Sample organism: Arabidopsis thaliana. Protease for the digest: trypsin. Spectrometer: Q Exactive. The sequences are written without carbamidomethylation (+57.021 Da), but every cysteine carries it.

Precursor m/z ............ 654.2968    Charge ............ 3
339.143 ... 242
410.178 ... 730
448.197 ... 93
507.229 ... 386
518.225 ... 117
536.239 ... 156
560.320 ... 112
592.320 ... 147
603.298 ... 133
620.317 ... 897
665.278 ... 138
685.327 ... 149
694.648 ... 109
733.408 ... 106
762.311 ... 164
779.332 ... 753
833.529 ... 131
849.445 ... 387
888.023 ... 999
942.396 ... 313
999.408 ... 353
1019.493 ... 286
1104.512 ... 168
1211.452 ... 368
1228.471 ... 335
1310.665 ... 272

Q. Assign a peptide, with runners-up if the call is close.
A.
* SHNAPILDNGYNEEEMK: firm, 99%

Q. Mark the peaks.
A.
- 339.14: b(3)
- 410.18: b(4)
- 507.23: b(5)
- 518.23: y(4)-H2O
- 536.24: y(4)
- 592.32: a(6)
- 603.30: b(6)-NH3
- 620.32: b(6)
- 665.28: y(5)
- 733.41: b(7)
- 762.31: y(6)-NH3
- 779.33: y(6)
- 942.40: y(7)
- 999.41: y(8)
- 1019.49: b(10)
- 1211.45: y(10)-NH3
- 1228.47: y(10)

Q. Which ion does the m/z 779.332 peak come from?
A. The peak at m/z 779.332 belongs to y(6), i.e. the last 6 residues (NEEEMK), charge 1+.

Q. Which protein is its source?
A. aspartate-semialdehyde dehydrogenase (Q9LQU9), residues 561 to 577 (not unique: other genes encoding it, 3).

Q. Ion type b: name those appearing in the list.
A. b3, b4, b5, b6, b7 and b10.

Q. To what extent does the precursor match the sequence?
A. The calculated m/z equals 654.2950; accordingly, the error equals +2.7 ppm.